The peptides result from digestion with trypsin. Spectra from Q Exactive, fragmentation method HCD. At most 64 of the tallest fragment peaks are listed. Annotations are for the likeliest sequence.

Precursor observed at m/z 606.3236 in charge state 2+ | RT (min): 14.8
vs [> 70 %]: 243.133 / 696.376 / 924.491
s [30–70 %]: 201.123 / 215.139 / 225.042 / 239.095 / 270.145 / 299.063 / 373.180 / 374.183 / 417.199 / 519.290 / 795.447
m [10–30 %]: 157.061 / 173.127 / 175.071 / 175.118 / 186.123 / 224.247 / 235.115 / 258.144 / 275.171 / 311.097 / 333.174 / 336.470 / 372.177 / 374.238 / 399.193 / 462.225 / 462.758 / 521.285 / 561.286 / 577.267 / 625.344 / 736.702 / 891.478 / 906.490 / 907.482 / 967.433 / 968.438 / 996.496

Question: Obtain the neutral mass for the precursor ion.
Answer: Mass (neutral) 1210.633 Da, computed as (m/z − 1.00728) × 2.

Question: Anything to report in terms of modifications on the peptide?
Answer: The answer is no.

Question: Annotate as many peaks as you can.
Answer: 157.061 b2-H2O+, 173.127 int(SI-CO), 175.071 b2+, 201.123 int(SI), 215.139 int(IE-CO), 243.133 int(IE), 258.144 y2-NH3+, 270.145 b3-H2O+, 275.171 y2+, 374.238 y3+, 399.193 b4-H2O+, 417.199 b4+, 519.290 y9++, 625.344 y5+, 696.376 y6+, 795.447 y7+, 906.490 y8-H2O+, 924.491 y8+

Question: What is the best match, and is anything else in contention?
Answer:
1. SSIEVANHVQK - 0.99

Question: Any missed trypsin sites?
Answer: Count: 0.

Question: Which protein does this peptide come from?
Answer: Glycerol-3-phosphate 2-O-acyltransferase 4-like (LOC104243693, A0A1U7YDB2, Nicotiana sylvestris), residues 454 to 464 (shared; other genes: 1).

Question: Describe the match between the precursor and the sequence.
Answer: Against the calculated m/z of 606.3226, the error is +1.7 ppm.